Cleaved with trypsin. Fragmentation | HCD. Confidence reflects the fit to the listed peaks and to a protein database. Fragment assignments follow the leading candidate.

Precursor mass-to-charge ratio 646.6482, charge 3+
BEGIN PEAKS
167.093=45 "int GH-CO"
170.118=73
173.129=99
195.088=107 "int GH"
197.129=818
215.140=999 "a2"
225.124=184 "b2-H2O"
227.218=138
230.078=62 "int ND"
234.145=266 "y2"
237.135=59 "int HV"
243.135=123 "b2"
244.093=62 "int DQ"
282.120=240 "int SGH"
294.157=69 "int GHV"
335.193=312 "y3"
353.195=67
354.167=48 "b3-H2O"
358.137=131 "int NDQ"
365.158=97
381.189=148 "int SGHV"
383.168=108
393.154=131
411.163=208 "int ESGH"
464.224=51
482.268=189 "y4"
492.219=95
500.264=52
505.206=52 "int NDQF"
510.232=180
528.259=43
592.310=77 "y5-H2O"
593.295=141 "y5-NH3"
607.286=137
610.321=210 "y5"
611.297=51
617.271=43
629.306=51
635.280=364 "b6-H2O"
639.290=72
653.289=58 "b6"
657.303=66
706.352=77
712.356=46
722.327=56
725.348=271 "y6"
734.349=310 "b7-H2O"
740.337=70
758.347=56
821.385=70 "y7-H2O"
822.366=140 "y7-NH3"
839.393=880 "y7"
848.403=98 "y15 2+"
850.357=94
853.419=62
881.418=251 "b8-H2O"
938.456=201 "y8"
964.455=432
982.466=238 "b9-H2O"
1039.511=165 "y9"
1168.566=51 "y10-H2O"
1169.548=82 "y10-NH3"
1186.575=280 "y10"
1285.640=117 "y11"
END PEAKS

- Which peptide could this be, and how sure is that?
  EIESGHVFTVNDQFTSK
Confidence: 99%

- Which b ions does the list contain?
  b2 and b6.